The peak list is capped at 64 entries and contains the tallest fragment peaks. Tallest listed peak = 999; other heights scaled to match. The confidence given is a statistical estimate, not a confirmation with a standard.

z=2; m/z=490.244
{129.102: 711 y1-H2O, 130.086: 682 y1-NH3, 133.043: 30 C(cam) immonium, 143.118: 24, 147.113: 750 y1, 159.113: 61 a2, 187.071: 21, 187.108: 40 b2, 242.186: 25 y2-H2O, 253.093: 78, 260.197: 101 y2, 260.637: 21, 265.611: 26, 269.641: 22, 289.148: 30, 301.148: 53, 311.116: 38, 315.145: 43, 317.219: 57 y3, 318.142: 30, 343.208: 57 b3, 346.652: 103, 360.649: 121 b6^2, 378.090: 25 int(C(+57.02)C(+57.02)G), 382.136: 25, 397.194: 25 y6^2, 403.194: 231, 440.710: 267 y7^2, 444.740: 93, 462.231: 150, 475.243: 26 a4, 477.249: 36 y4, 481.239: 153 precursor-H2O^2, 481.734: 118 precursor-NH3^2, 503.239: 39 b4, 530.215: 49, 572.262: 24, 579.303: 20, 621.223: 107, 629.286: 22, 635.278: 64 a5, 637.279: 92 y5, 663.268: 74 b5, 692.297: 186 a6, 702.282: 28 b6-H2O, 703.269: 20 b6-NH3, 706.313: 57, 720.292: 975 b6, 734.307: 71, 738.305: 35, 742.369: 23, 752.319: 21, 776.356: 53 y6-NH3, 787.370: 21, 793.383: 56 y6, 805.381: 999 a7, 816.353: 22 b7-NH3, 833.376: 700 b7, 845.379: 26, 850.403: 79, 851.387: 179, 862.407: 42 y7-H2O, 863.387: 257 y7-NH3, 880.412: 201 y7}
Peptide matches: {"VSRC(+57.02)C(+57.02)GLK": "99%"}
Modifications: carbamidomethylation on C4 and carbamidomethylation on C5
Calculated monoisotopic mass: 978.4739 Da
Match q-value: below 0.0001
Protein's organism: Trichoplusia ni

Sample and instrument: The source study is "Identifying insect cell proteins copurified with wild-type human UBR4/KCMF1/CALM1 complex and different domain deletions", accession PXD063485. The biological material was derived from Trichoplusia ni. The sample: strain: High Five cells; material: purified recombinant human UBR4/KCMF1/CALM1 complex with copurified insect proteins; extract: HisTrap affinity and size-exclusion purification. Enzyme used for proteolysis: trypsin. Recorded with HCD fragmentation (instrument: Orbitrap Exploris 480).